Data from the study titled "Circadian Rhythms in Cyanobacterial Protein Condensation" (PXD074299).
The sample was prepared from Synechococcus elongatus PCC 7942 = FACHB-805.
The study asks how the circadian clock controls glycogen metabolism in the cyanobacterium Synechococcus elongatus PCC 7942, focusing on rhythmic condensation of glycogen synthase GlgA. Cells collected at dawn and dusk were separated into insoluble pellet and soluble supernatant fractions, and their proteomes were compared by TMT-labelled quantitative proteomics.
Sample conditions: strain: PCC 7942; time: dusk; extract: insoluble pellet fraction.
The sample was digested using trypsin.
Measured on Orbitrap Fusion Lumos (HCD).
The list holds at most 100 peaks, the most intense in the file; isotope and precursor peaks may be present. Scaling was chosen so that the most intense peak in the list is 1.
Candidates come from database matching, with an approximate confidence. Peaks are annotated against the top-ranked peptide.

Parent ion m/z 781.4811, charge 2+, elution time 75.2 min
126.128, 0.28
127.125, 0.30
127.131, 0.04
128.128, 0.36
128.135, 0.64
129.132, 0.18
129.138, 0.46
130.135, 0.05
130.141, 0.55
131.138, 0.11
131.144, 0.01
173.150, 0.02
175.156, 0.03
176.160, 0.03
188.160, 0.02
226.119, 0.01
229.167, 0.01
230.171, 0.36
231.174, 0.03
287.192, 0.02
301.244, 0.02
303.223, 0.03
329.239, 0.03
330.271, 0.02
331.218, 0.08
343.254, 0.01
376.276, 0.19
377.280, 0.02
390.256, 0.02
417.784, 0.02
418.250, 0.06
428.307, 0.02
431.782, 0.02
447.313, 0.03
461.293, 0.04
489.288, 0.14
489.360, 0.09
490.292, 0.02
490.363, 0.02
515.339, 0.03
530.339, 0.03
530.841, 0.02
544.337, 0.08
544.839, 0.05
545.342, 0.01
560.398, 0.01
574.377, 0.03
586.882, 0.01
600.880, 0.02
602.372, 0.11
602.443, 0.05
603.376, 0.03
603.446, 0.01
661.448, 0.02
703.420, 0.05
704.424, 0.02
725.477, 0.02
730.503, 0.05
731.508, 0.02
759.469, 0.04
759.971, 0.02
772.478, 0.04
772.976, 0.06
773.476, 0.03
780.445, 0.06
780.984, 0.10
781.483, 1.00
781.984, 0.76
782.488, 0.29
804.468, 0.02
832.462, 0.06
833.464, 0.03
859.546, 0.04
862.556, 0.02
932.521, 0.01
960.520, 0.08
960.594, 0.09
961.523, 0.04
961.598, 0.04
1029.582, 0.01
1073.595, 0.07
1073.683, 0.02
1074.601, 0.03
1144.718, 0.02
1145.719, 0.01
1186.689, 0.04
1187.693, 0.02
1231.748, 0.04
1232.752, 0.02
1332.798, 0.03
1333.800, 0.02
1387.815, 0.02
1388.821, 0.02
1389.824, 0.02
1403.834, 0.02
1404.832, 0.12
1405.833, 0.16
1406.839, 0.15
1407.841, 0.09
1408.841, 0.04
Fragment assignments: y1 +K[TMT6plex] at 376.28; y2 +L at 489.36; y3 +L at 602.44; y4 +Q at 730.50; y5 +E at 859.55; y6 +T at 960.59; y7 +I at 1073.68; y8 +A at 1144.72; y9 +S at 1231.75; b1 +[TMT6plex]-T at 331.22; b2 +S at 418.25; b3 +A at 489.29; b4 +I at 602.37; b5 +T at 703.42; b6 +E at 832.46; b7 +Q at 960.52; b8 +L at 1073.60; b9 +L at 1186.69; a1 at 303.22; a2 at 390.26; a3 at 461.29; a4 at 574.38; a6 at 804.47; a7 at 932.52; p-H2O 2+ at 772.48; p-NH3 2+ at 772.98; p 2+ at 781.48; tag ion at 230.17; tag reporter at 126.13; tag reporter at 127.13; tag reporter at 127.13; tag reporter at 128.13; tag reporter at 128.14; tag reporter at 129.13; tag reporter at 129.14; tag reporter at 130.14; tag reporter at 130.14; tag reporter at 131.14; tag reporter at 131.14; tag ion isotope at 231.17; y1 isotope at 377.28; b3 isotope at 490.29; y2 isotope at 490.36; b4 isotope at 603.38; y3 isotope at 603.45; b5 isotope at 704.42; y4 isotope at 731.51; p-NH3 2+ isotope at 773.48; p 2+ isotope at 781.98; p 2+ 2nd isotope at 782.49; b6 isotope at 833.46; b7 isotope at 961.52; y6 isotope at 961.60; b8 isotope at 1074.60; y8 isotope at 1145.72; b9 isotope at 1187.69; y9 isotope at 1232.75
Peptide: [TMT6plex]-TSAITEQLLK[TMT6plex] [confident]
Mods: a TMT 6/10/11-plex tag on the N-terminus and a TMT 6/10/11-plex tag on K10; Chemical formula: C64[13C]8H126N14[15N]2O21; Share of listed intensity explained: 83%; Bond coverage: 9 of 9; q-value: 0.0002; Organism: Synechococcus elongatus